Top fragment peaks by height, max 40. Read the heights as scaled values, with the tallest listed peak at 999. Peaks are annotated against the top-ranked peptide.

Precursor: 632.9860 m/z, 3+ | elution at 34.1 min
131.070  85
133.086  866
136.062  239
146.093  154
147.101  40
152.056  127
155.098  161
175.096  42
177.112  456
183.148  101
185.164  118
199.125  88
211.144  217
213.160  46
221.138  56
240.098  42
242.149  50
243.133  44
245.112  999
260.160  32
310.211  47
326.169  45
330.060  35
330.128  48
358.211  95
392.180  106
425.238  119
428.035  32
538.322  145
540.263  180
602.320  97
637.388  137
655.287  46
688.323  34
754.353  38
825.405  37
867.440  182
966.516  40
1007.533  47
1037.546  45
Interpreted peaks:
- a2, 185.164
- b2, 213.160
- y2, 245.112
- internal PLV, 310.211
- internal DPL, 326.169
- internal VDD, 330.128
- internal PLF, 358.211
- y3, 392.180
- b4, 425.238
- b5, 538.322
- internal PLVDD, 540.263
- y5, 602.320
- b6, 637.388
- b8, 867.440
- b9, 966.516
- b10, 1037.546
ID: IVDPLVDDVAEEPLFPE (secure)
Modifications: none; Calculated monoisotopic mass: 1895.9404 Da; Precursor mass error: -2.2 ppm; Explained intensity: 44%; Bonds covered: 10 of 16; Organism: Caulobacter vibrioides

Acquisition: The specimen is from Caulobacter vibrioides NA1000. Sample details: strain: NA1000; material: cells; genotype: wild type; time: exponential phase; medium: PYE; extract: SCX fraction, IMAC phosphopeptide enrichment. Digestion of the proteins employed trypsin. Measured on Q Exactive (HCD).